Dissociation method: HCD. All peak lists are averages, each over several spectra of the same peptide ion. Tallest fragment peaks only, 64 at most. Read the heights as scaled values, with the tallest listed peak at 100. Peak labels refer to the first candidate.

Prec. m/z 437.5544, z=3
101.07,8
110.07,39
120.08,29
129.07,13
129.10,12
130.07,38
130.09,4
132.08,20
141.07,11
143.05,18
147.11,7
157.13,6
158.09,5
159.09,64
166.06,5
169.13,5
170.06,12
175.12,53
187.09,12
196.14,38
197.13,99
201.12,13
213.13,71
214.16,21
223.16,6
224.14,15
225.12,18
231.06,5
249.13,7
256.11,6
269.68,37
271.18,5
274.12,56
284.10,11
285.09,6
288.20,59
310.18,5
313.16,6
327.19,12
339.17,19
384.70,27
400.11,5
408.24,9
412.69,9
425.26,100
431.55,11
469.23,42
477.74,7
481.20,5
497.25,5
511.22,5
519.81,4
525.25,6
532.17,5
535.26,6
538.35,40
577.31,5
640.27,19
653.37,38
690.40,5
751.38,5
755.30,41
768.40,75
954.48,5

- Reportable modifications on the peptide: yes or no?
  No, none to report.

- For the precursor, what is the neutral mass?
  Taking the proton mass 1.00728 off the m/z and then multiplying by 3 gives 1309.641 Da.

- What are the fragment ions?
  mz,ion
175.12,y1 +R
288.20,y2 +L
425.26,y3 +H
213.13,y3 2+
538.35,y4 +I
269.68,y4 2+
653.37,y5 +D
327.19,y5 2+
768.40,y6 +D
384.70,y6 2+
954.48,y7 +W
477.74,y7 2+
535.26,y8 2+ +D
158.09,y1-NH3
271.18,y2-NH3
408.24,y3-NH3
751.38,y6-NH3
469.23,y7-NH3 2+
224.14,b2-H2O
225.12,b2-NH3
339.17,b3-H2O
525.25,b4-H2O
640.27,b5-H2O
755.30,b6-H2O
101.07,a1
214.16,a2
431.55,precursor-H2O 3+
231.06,DD internal
481.20,DDIH internal
532.17,DWDD internal
110.07,Imm-H
159.09,Imm-W

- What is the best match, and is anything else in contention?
  QLDWDDIHLR, 99%

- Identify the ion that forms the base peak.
  For m/z 425.26, the assignment is y3: the last 3 residues (HLR), charge 1+.